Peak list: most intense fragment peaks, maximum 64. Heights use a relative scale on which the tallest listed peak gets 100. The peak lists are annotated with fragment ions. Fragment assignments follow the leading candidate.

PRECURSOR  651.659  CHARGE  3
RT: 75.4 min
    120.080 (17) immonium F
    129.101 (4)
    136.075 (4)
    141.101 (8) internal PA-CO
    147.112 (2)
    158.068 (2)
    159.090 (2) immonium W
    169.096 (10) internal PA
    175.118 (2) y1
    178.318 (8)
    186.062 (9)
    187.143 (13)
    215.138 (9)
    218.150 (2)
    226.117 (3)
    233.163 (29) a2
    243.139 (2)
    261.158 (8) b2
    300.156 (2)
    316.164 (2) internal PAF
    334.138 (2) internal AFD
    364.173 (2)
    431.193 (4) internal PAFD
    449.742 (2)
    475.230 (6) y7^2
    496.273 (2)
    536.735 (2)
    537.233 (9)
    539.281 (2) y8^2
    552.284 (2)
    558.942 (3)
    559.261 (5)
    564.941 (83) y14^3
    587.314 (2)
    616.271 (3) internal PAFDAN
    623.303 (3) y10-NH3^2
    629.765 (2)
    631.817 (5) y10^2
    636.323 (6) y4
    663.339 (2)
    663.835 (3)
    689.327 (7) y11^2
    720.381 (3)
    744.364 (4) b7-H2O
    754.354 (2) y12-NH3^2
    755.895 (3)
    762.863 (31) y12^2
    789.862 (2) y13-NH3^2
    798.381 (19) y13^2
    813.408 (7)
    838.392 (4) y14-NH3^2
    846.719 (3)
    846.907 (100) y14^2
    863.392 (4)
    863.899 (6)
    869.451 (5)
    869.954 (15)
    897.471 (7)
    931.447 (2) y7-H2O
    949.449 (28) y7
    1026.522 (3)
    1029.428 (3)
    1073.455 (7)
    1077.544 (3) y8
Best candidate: FLPAFDANKPTDQWFR (99%)
PTMs: none; Theoretical neutral mass: 1951.9581 Da; Matched intensity: 71%; Bonds covered: 9 of 15; Measured neutral mass: 1951.955 Da

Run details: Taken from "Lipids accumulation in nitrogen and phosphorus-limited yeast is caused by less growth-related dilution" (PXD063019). The study covers Yarrowia lipolytica and Rhodotorula toruloides. Recorded for this sample: strain: IFO0880; material: cells; method: label-free data-dependent acquisition, Orbitrap Fusion Lumos. Cleavage enzyme: trypsin. Peptides were fragmented with HCD.